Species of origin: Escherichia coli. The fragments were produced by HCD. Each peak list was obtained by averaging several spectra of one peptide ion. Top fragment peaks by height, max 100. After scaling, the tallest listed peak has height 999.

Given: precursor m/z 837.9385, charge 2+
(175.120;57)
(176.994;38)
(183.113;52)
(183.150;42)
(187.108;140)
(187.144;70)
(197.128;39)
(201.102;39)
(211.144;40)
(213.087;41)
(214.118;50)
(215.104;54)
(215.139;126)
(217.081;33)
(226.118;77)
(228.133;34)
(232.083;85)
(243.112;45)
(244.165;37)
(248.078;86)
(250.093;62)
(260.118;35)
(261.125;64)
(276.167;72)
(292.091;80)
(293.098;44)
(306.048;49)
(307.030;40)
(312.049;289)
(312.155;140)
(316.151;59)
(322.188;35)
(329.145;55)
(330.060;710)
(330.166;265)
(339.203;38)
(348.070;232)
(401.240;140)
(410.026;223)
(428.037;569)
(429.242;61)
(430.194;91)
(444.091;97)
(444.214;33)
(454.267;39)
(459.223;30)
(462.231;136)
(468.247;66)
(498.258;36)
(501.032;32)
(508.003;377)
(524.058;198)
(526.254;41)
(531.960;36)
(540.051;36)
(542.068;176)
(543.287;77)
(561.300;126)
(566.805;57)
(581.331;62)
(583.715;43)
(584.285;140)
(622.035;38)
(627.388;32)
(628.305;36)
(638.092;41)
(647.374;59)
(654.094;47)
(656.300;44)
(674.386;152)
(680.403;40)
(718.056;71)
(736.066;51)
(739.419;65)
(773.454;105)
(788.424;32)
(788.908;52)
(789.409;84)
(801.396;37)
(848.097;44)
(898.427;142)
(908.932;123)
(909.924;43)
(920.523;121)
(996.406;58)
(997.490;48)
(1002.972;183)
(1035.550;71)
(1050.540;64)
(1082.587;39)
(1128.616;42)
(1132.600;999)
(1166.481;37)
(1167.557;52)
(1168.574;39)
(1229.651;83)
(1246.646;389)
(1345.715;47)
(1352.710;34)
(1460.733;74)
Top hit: ITDVNPDFVIVGETR [0.99]
Molecular formula: C74H119N19O25; Theoretical neutral mass: 1673.8625 Da; Intensity explained: 33%; Bonds covered: 12 of 14; Species: Escherichia coli; Residues the ladder does not order: I1-T2, G12-E13
Identified fragments:
* 175.120 = y1
* 187.144 = a2
* 197.128 = b2-H2O
* 215.139 = b2
* 276.167 = y2
* 312.155 = b3-H2O
* 316.151 = int(TDV)
* 329.145 = int(DVN)
* 330.166 = b3
* 430.194 = int(TDVN)
* 459.223 = int(PDFV)
* 462.231 = y4
* 526.254 = b5-NH3
* 561.300 = y5
* 566.805 = y10++
* 674.386 = y6
* 773.454 = y7
* 920.523 = y8
* 1035.550 = y9
* 1132.600 = y10
* 1246.646 = y11
* 1345.715 = y12
* 1460.733 = y13